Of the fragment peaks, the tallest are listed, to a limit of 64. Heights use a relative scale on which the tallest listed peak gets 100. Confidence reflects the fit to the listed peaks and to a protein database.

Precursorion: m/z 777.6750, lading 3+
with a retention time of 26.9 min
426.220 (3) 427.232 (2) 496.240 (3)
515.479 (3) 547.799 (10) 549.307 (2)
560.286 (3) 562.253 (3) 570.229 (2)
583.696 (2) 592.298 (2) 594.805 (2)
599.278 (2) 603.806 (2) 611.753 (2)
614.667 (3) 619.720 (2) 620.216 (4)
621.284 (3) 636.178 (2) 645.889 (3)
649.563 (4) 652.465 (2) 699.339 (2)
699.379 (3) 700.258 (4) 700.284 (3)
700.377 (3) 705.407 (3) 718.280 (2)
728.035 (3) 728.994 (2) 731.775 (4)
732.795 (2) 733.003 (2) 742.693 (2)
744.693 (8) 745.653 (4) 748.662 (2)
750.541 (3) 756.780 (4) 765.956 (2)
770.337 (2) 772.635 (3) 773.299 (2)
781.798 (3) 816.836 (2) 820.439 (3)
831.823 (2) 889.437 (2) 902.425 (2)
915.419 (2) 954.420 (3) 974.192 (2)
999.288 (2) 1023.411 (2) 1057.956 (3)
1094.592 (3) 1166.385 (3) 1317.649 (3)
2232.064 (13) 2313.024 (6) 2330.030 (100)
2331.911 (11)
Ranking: {"EM[Oxidation]AHGS[Phospho]QEAEAPGAVAGAAEVPR": "60%"}
Measured neutral mass: 2330.003 Da
Explained peaks: 547.799 -> y12++ | 570.229 -> b11-H3PO4++ | 583.696 -> b10++ | 699.379 -> y7 | 731.775 -> b14++ | 816.836 -> b16++ | 915.419 -> y19-NH3++ | 1094.592 -> y12 | 1166.385 -> b10

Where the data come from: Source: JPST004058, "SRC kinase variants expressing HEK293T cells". The biological material was derived from Homo sapiens. Sample conditions: strain: HEK293T; material: cell lysate; extract: TiO2 phosphopeptide enrichment. Digestion of the proteins employed trypsin.